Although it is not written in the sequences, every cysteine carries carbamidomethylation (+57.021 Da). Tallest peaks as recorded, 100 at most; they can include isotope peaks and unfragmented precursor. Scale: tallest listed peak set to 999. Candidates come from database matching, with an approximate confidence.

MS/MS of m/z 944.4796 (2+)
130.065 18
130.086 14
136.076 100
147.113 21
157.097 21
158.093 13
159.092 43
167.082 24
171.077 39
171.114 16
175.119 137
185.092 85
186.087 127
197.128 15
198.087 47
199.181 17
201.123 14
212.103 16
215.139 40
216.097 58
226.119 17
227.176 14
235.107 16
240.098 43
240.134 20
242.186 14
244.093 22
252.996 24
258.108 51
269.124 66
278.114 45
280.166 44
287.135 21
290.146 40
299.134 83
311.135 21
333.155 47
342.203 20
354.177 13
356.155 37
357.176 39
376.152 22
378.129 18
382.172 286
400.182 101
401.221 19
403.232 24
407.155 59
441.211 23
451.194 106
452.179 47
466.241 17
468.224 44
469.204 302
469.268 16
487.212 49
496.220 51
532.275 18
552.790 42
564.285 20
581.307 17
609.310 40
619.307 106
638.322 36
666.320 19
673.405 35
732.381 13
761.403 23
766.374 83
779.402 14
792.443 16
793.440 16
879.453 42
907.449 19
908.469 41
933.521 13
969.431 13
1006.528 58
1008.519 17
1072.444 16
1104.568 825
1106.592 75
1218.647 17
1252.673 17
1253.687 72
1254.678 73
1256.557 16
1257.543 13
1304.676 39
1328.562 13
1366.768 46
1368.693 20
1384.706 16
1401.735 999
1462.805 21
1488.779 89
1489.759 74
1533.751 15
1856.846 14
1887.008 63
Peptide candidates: {"(+42.01)-AANTSPSLPQLFSELDR": "confident"}
PTMs: acetylation on the N-terminus
Molecular formula: C82H130N22O29
Theoretical neutral mass: 1886.9374 Da
Mass error: +3.8 ppm
Bonds covered: 13 of 16
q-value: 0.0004
Protein match: Signal recognition particle subunit SRP72 (NEMVEDRAFT_v1g85930, A7RLD9)
Protein positions: 2-18
Species: Nematostella vectensis
Precursor neutral mass: 1886.945 Da
Annotated peaks: y(12) (1401.735), y(9) (1104.568), b(5)-H2O (469.204), b(4)-H2O (382.172), y(1) (175.119), AN internal (186.087), y(5) (619.307), b(4) (400.182), y(13) (1488.779), b(2) (185.092), y(6) (766.374), b(3) (299.134), ANT-H2O internal (269.124), NT internal (216.097), b(5) (487.212), NT-H2O internal (198.087), y(7) (879.453), y(9)++ (552.790), y(2) (290.146), y(11) (1304.676), b(2)-H2O (167.082), y(3) (403.232), a(2) (157.097), ANT internal (287.135), y(4) (532.275), PQ internal (226.119), y(12)-NH3 (1384.706), FS internal (235.107), SL internal (201.123), y(1)-NH3 (158.093)

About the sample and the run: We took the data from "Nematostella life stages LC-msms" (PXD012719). Organism of origin: Nematostella vectensis. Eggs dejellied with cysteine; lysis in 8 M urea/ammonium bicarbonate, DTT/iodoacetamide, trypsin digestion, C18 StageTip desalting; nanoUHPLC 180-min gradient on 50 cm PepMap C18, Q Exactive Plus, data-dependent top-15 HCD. The peptides result from digestion with trypsin. Fragments with a clear isotope pattern were recalculated as singly charged ions.